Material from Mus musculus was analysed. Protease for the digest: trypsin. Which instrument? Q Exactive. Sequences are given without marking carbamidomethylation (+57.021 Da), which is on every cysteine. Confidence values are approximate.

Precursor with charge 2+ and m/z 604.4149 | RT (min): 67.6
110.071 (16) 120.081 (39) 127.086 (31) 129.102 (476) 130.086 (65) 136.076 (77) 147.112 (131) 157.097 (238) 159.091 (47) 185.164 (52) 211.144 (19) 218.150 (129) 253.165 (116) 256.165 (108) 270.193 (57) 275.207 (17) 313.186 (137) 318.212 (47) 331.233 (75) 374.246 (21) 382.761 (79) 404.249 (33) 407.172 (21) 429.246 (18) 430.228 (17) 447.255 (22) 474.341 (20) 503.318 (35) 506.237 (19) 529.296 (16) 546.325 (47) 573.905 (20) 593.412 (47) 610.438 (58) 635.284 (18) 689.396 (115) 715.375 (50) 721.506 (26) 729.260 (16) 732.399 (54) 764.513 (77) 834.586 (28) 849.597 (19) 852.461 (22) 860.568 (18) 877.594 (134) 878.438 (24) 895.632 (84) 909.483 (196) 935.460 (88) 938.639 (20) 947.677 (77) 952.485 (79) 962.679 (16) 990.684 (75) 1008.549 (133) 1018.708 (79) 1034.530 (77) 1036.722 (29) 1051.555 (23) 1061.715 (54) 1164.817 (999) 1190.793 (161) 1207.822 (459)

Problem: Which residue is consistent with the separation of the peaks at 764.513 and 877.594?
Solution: The step is 113.081; leucine or isoleucine (L/I) has residue mass 113.084 and matches it.

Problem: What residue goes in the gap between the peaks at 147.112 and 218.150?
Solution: The step is 71.038; alanine (A) has residue mass 71.037 and matches it.

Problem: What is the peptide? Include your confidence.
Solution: {"LRPILK[+43.0058]ILAK": "90%"}

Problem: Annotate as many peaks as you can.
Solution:
129.102 y1-H2O
130.086 y1-NH3
147.112 y1
218.150 y2
253.165 b2-NH3
270.193 b2
331.233 y3
374.246 b6-NH3^2
382.761 b6^2
593.412 b5
764.513 b6
849.597 a7
860.568 b7-NH3
877.594 b7
938.639 y8
962.679 a8
990.684 b8
1061.715 b9
1207.822 p

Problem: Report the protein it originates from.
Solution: ATP-dependent 6-phosphofructokinase, muscle type (Pfkm, P47857), residues 745 to 754.

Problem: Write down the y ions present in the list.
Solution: y1, y2, y3 and y8.